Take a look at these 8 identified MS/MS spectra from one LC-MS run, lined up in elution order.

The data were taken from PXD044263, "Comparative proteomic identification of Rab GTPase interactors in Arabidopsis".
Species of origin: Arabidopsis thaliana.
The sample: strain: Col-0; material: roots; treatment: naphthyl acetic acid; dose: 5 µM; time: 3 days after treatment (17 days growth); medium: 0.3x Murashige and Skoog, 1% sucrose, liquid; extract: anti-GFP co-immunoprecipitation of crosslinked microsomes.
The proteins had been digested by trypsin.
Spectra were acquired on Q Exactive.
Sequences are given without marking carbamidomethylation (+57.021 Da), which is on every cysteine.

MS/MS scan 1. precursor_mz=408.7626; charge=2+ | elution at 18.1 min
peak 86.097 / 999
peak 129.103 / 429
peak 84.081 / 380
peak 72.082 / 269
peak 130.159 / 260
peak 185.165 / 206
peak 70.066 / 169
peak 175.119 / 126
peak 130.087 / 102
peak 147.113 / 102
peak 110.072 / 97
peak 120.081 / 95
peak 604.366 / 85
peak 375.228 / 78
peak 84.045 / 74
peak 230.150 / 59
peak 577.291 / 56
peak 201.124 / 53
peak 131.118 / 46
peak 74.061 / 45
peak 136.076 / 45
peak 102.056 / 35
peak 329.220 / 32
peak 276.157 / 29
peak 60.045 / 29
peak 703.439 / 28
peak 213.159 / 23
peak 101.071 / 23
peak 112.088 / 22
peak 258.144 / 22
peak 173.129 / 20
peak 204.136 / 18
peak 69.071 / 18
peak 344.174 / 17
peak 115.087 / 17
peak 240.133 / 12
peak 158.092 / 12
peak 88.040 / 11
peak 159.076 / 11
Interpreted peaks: 147.113 is y1 +K, 276.157 is y2 +E, 375.228 is y3 +V, 604.366 is y5 +TK, 703.439 is y6 +V, 213.159 is b2 +LV, 129.103 is y1-H2O, 130.087 is y1-NH3, 258.144 is y2-H2O, 185.165 is a2, 173.129 is internal-VT-CO, 201.124 is internal-VT, 230.150 is internal-TK, 329.220 is internal-VTK, 72.082 is immonium V, 74.061 is immonium T, 84.045 is immonium E-H2O, 84.081 is immonium K-NH3, 86.097 is immonium L/I, 102.056 is immonium E
Peptide candidates:
1. LVTKVEK (95%)
Formula: C37H69N9O11 | Precursor error: -1.2 ppm | Cleavages seen: 5 of 6 | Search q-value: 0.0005 | Precursor neutral mass: 815.511 Da

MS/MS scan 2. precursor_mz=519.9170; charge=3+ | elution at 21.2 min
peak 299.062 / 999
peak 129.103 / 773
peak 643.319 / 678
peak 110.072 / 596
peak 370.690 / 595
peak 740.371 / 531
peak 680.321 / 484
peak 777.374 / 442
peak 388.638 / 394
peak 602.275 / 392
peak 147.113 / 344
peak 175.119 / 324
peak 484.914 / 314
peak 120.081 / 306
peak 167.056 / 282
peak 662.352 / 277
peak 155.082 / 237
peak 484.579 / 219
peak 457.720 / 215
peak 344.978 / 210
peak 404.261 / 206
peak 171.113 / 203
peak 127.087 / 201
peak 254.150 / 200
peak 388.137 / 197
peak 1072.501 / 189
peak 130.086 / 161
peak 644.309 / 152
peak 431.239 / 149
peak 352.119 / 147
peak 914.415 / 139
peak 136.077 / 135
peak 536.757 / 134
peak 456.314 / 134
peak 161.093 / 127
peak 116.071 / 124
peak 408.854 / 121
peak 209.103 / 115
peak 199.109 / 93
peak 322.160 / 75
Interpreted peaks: 147.113 is y1 +K, 404.261 is y3 +TR, 662.352 is y5 +EE, 777.374 is y6 +D, 457.720 is y7++ +H, 1072.501 is y9 +GT, 536.757 is y9++, 602.275 is y10++ +M, 680.321 is y12++ +GV, 199.109 is b2 +TP, 644.309 is b7, 129.103 is y1-H2O, 130.086 is y1-NH3, 171.113 is a2, 254.150 is internal-PGV, 110.072 is immonium H
Peptide candidates:
1. TPGVMGTHDEETRK (99%)
Formula: C63H104N20O24S | Precursor error: +2.5 ppm | Cleavages seen: 8 of 13 | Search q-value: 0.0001 | Precursor neutral mass: 1556.729 Da

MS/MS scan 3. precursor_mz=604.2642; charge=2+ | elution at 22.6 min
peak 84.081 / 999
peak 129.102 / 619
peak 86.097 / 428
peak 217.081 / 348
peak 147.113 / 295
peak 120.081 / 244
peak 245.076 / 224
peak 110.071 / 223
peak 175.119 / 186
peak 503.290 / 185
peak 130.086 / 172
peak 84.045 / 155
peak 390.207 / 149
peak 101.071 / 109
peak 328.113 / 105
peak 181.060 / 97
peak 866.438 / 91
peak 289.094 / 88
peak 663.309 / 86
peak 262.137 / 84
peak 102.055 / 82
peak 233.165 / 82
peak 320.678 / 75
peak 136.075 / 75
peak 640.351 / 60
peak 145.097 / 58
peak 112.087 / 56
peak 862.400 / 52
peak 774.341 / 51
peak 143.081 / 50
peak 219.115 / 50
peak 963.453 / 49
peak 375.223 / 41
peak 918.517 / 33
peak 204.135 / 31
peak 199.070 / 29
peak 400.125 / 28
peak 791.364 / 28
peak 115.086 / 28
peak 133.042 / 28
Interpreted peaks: 147.113 is y1 +K, 262.137 is y2 +D, 375.223 is y3 +L, 503.290 is y4 +Q, 663.309 is y5 +C, 791.364 is y6 +Q, 862.400 is y7 +A, 963.453 is y8 +T, 245.076 is b2 +DE, 129.102 is y1-H2O, 130.086 is y1-NH3, 774.341 is y6-NH3, 328.113 is b3-H2O, 217.081 is a2, 84.045 is immonium E-H2O, 84.081 is immonium K-NH3, 86.097 is immonium L/I, 101.071 is immonium Q, 102.055 is immonium E, 133.042 is immonium C(cam)
Peptide candidates:
1. DETAQCQLDK (99%)
Formula: C47H78N14O21S | Precursor error: -4.0 ppm | Cleavages seen: 8 of 9 | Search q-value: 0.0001 | Precursor neutral mass: 1206.514 Da

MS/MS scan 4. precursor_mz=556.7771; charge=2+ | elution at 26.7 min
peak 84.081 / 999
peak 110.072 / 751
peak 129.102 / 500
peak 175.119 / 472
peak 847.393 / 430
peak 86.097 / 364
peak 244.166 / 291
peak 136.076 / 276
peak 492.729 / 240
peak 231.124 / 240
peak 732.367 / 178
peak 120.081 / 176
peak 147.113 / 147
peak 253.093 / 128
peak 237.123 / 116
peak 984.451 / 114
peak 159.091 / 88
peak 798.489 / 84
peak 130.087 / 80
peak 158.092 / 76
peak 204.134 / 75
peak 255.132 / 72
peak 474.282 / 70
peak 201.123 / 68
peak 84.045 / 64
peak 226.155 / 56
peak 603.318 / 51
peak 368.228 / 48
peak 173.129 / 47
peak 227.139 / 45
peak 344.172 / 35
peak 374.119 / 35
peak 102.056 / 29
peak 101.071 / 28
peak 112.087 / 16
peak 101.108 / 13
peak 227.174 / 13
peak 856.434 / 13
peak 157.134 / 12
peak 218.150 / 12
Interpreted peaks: 175.119 is y1 +R, 474.282 is y3 +LW, 603.318 is y4 +E, 732.367 is y5 +E, 847.393 is y6 +D, 984.451 is y7 +H, 492.729 is y7++, 158.092 is y1-NH3, 344.172 is y2-NH3, 101.108 is a1, 253.093 is internal-HD, 374.119 is internal-DEE, 84.045 is immonium E-H2O, 84.081 is immonium K-NH3, 86.097 is immonium L/I, 102.056 is immonium E, 110.072 is immonium H, 112.087 is immonium R-NH3, 159.091 is immonium W
Peptide candidates:
1. KHDEELWR (99%)
Formula: C49H73N15O15 | Precursor error: -1.3 ppm | Cleavages seen: 6 of 7 | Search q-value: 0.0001 | Precursor neutral mass: 1111.540 Da

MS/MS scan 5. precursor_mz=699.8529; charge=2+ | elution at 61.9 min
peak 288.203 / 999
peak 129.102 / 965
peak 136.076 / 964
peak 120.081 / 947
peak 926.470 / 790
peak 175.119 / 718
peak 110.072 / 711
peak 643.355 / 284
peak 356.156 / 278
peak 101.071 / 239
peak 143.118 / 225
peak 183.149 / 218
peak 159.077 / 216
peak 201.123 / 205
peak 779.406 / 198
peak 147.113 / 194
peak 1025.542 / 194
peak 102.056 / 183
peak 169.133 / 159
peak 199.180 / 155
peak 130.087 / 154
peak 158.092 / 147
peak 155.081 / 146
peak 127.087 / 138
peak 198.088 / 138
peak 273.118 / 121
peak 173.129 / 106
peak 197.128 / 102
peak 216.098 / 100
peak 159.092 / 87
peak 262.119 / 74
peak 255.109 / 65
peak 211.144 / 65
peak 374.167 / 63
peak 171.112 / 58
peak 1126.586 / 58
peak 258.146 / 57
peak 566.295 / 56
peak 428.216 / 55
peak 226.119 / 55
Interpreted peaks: 175.119 is y1 +R, 288.203 is y2 +L, 566.295 is y4 +YD, 779.406 is y6 +NV, 926.470 is y7 +F, 1025.542 is y8 +V, 1126.586 is y9 +T, 159.077 is b2 +TG, 273.118 is b3 +N, 374.167 is b4 +T, 158.092 is y1-NH3, 255.109 is b3-H2O, 356.156 is b4-H2O, 173.129 is internal-TV-CO, 198.088 is internal-NT-H2O, 201.123 is internal-TV, 216.098 is internal-NT, 262.119 is internal-FN, 120.081 is immonium F, 136.076 is immonium Y
Peptide candidates:
1. TGNTVFNVYDLR (99%)
Formula: C62H95N17O20 | Precursor error: -1.9 ppm | Cleavages seen: 8 of 11 | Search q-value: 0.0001 | Precursor neutral mass: 1397.691 Da

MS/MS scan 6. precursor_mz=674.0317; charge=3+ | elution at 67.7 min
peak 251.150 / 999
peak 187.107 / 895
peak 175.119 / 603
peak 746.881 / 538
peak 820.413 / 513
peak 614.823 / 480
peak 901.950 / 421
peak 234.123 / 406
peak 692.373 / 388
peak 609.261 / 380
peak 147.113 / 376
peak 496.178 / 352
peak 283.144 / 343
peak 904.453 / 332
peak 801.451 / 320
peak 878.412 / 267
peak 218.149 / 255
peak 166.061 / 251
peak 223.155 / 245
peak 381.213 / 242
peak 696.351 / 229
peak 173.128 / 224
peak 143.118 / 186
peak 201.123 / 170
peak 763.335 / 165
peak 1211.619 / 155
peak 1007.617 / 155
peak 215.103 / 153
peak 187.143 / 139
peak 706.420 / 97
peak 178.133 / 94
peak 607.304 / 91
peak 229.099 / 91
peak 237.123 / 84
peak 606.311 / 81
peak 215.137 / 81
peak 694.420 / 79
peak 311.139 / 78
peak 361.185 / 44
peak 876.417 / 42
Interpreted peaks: 147.113 is y1 +K, 218.149 is y2 +A, 381.213 is y3 +Y, 694.420 is y6 +LSL, 1007.617 is y9 +SLL, 706.420 is y13++, 251.150 is b2 +LH, 609.261 is b5 +NED, 763.335 is b7 +PG, 876.417 is b8 +I, 607.304 is b11++ +HSL, 201.123 is y2-NH3, 223.155 is a2, 496.178 is internal-HNED
Peptide candidates:
1. LHNEDPGIHSLLLSLYAK (99%)
Formula: C92H146N24O27 | Precursor error: -2.8 ppm | Cleavages seen: 10 of 17 | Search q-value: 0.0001 | Precursor neutral mass: 2019.073 Da

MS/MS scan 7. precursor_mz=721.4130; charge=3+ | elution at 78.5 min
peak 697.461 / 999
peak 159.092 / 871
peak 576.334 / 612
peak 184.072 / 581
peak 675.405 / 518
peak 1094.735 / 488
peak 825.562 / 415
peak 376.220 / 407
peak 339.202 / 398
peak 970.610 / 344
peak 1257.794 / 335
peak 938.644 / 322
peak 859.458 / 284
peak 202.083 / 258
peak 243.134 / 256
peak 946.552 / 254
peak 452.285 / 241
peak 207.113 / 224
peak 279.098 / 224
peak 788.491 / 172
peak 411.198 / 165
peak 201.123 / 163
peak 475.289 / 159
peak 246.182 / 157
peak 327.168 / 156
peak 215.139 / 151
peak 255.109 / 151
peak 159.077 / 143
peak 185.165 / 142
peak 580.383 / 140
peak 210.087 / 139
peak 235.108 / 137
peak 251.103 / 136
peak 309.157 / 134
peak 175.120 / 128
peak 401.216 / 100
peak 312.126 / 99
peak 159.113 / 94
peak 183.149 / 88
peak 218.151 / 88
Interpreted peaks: 246.182 is y2 +VK, 697.461 is y6, 825.562 is y7 +K, 938.644 is y8 +I, 1094.735 is y10 +GV, 1257.794 is y11 +Y, 202.083 is b3 +GGS, 184.072 is b3-H2O, 255.109 is b4-H2O, 312.126 is b5-H2O, 411.198 is b6-H2O, 339.202 is internal-PIQ, 452.285 is internal-PIQI
Peptide candidates:
1. GGSAGVIESFYGVIKPIQIVK (90%)
Formula: C101H164N24O28 | Precursor error: +1.1 ppm | Cleavages seen: 7 of 20 | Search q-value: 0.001 | Precursor neutral mass: 2161.217 Da

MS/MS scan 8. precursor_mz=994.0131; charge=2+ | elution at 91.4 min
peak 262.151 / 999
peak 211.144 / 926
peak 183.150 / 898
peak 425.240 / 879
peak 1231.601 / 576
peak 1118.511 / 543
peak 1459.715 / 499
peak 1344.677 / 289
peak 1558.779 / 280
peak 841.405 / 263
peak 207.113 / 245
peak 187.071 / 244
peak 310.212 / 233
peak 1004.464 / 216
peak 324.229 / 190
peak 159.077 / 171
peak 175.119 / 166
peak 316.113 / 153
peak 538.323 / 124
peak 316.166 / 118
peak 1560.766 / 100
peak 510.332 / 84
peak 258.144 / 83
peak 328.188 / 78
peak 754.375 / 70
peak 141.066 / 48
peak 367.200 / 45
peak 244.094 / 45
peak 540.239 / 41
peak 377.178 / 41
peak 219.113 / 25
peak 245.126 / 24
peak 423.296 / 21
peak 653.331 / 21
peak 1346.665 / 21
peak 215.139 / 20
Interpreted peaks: 175.119 is y1 +R, 262.151 is y2 +S, 377.178 is y3 +D, 540.239 is y4 +Y, 653.331 is y5 +L, 754.375 is y6 +T, 841.405 is y7 +S, 1004.464 is y8 +Y, 1118.511 is y9 +N, 1231.601 is y10 +I, 1344.677 is y11 +I, 1459.715 is y12 +D, 1558.779 is y13 +V, 219.113 is b2 +FA, 316.166 is b3 +P, 245.126 is y2-NH3, 183.150 is internal-PL-CO, 211.144 is internal-PL, 215.139 is internal-TL, 310.212 is internal-PLV, 328.188 is internal-LVD, 425.240 is internal-PLVD, 538.323 is internal-PLVDI
Peptide candidates:
1. FAPLVDIINYSTLYDSR (99%)
Formula: C92H139N21O28 | Precursor error: +0.9 ppm | Cleavages seen: 15 of 16 | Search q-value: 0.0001 | Precursor neutral mass: 1986.012 Da